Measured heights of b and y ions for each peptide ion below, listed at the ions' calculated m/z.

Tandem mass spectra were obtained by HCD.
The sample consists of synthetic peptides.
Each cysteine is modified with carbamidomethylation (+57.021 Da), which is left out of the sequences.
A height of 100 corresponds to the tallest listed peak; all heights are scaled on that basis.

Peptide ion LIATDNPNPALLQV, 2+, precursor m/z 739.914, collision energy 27
118.086 4 y1
227.175 42 b2
246.145 100 y2
298.213 9 b3
359.229 43 y3
399.260 4 b4
472.313 7 y4
514.287 4 b5
628.330 17 b6
640.403 30 y6
839.426 48 b8
851.499 13 y8
936.479 8 b9
1007.516 93 b10
1120.600 92 b11
1233.684 26 b12

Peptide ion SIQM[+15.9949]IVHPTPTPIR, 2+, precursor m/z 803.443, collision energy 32
175.119 8 y1
201.123 5 b2
329.182 14 b3
385.256 4 y3
459.761 9 y8++
476.217 22 b4
565.838 2 y10++
583.356 11 y5
589.301 10 b5
639.355 4 y11++
684.404 5 y6
688.370 6 b6
703.385 10 y12++
781.457 100 y7
825.429 14 b7
918.516 59 y8
1017.584 30 y9
1023.529 1 b9
1130.668 9 y10
1277.703 4 y11

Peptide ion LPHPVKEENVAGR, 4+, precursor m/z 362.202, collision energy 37
175.119 49 y1
211.144 2 b2
232.140 36 y2
303.178 100 y3
323.169 2 y6++
348.203 11 b3
402.246 24 y4
445.256 1 b4
451.738 15 y8++
501.272 2 y9++
516.289 19 y5
544.324 5 b5
549.799 5 y10++
645.331 28 y6
774.374 44 y7
902.469 42 y8
1001.537 12 y9

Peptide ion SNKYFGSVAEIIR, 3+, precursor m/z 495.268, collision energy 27
175.119 9 y1
202.082 3 b2
288.203 11 y2
301.187 7 y5++
330.177 1 b3
350.721 2 y6++
401.287 35 y3
493.241 3 b4
530.330 57 y4
601.367 100 y5
640.309 3 b5
641.861 4 y11++
697.330 4 b6
700.435 10 y6
784.362 25 b7
787.467 3 y7
844.489 4 y8
883.431 9 b8
954.468 1 b9

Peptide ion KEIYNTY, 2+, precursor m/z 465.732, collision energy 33
182.081 100 y1
258.145 13 b2
283.129 22 y2
371.229 38 b3
534.292 25 b4
648.335 15 b5
749.383 10 b6

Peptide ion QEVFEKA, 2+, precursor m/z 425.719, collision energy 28
218.150 62 y2
258.108 17 b2
297.168 11 y5++
347.193 35 y3
357.177 6 b3
381.195 31 b6++
494.261 100 y4
593.329 41 y5
633.288 6 b5
722.372 8 y6

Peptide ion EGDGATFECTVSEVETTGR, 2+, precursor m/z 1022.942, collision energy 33
175.119 11 y1
187.071 2 b2
232.140 18 y2
302.098 3 b3
333.188 16 y3
359.120 3 b4
430.157 10 b5
434.236 30 y4
531.205 9 b6
563.278 38 y5
662.347 29 y6
678.273 3 b7
791.389 26 y7
807.316 5 b8
878.421 100 y8
977.490 47 y9
1078.537 47 y10
1238.568 83 y11
1367.611 63 y12
1514.679 37 y13
1615.727 16 y14

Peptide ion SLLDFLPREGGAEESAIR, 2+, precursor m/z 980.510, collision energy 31
175.119 17 y1
201.123 6 b2
429.234 6 b4
446.272 12 y4
575.315 7 y5
576.303 7 b5
636.321 12 y12++
689.387 3 b6
692.863 3 y13++
766.397 100 y14++
823.910 4 y15++
889.437 8 y9
1018.480 4 y10
1071.583 4 b9
1385.706 4 b13
1514.749 6 b14

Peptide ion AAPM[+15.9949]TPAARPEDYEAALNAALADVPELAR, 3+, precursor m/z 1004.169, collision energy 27
143.081 1 b2
175.119 4 y1
240.134 1 b3
246.156 4 y2
359.240 4 y3
387.170 2 b4
488.217 6 b5
488.283 2 y4
585.336 61 y5
684.404 38 y6
694.319 2 b13++
727.344 3 b8
758.840 39 b14++
794.359 25 b15++
799.431 67 y7
829.878 30 b16++
870.468 100 y8
883.445 4 b9
886.420 21 b17++
943.441 38 b18++
951.484 9 y18++
978.960 51 b19++
983.552 73 y9
1014.478 27 b20++
1054.589 63 y10
1071.020 9 b21++
1106.539 4 b22++
1125.626 30 y11
1142.582 2 y21++
1164.052 6 b23++
1213.586 3 b24++
1239.669 43 y12
1262.146 11 y24++
1312.669 3 y25++
1352.753 7 y13
1423.790 3 y14
1434.714 2 y27++
1494.828 2 y15
1516.674 8 b14
1587.711 5 b15
1658.748 6 b16
1771.832 4 b17

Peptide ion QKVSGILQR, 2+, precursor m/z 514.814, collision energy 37
175.119 27 y1
257.161 4 b2
303.178 6 y2
356.229 8 b3
416.262 14 y3
450.785 3 y8++
500.283 1 b5
529.346 6 y4
586.367 29 y5
673.399 100 y6
772.468 88 y7
900.562 3 y8

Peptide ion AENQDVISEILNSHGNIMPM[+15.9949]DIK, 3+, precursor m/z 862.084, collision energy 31
147.113 41 y1
201.087 65 b2
260.197 73 y2
315.130 27 b3
375.224 12 y3
443.188 12 b4
558.215 20 b5
586.284 10 y10++
619.312 100 y5
657.284 16 b6
686.821 16 y12++
743.363 22 y13++
750.352 24 y6
799.905 16 y14++
864.426 22 y15++
907.942 78 y16++
964.484 51 y17++
1014.019 20 y18++
1034.501 33 y9
1071.532 29 y19++
1171.560 16 y10
1192.583 10 y21++
1258.592 16 y11
1372.635 16 y12
1485.719 18 y13

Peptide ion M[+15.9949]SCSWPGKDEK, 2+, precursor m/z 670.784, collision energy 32
147.113 9 y1
235.075 16 b2
276.155 18 y2
391.182 10 y3
395.105 16 b3
482.137 8 b4
519.277 4 y4
553.750 6 y9++
576.299 11 y5
597.266 4 y10++
668.217 2 b5
673.352 100 y6
859.431 16 y7
946.463 16 y8
1065.413 7 b9
1106.494 11 y9
1193.526 6 y10

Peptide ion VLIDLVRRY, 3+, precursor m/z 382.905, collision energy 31
182.081 2 y1
213.160 6 b2
338.182 2 y2
353.722 45 y5++
411.235 12 y6++
467.777 100 y7++
524.319 90 y8++
821.463 1 y6

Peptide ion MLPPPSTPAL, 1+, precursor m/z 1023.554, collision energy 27
245.132 1 b2
300.192 2 y3
439.237 1 b4
585.324 3 y6
682.377 15 y7
724.370 6 b7
779.430 100 y8
892.460 2 b9